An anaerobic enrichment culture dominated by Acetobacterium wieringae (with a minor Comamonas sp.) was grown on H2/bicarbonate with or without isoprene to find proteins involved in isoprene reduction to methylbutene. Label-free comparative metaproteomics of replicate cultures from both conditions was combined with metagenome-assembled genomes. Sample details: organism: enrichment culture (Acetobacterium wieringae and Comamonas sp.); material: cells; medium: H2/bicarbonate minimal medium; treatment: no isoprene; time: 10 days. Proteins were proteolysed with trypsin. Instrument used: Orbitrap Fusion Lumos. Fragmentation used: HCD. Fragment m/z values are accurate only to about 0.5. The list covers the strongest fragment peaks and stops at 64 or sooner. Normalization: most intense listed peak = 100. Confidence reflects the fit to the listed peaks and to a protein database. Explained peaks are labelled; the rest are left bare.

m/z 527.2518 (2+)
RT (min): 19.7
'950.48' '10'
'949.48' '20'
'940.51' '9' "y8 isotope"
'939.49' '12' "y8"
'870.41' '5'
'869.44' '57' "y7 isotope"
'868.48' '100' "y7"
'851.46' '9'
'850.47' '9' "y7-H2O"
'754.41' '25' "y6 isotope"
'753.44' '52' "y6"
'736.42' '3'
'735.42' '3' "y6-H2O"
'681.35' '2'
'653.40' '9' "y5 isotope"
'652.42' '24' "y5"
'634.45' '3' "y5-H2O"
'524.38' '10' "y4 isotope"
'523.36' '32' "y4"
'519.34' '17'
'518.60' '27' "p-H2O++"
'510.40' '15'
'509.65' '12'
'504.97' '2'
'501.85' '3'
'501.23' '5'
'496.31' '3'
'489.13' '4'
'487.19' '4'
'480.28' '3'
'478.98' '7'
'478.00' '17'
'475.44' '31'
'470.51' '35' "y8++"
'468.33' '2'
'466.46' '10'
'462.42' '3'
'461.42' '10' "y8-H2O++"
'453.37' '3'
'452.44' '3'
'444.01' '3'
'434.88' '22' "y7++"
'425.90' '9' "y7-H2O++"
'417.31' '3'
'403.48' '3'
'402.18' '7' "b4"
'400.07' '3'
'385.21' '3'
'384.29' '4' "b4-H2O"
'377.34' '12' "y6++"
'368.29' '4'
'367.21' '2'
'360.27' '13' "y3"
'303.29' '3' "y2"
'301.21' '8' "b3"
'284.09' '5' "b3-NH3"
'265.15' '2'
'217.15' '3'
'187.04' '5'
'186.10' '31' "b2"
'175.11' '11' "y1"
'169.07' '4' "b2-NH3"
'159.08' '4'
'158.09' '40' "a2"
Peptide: NADTEYGKR
Probability: 0.99
Modified residues: none; Molecular formula: C43H68N14O17; Monoisotopic mass: 1052.4887 Da; Mass error: +0.3 ppm; Share of listed intensity explained: 72%; Order not shown by the fragments: none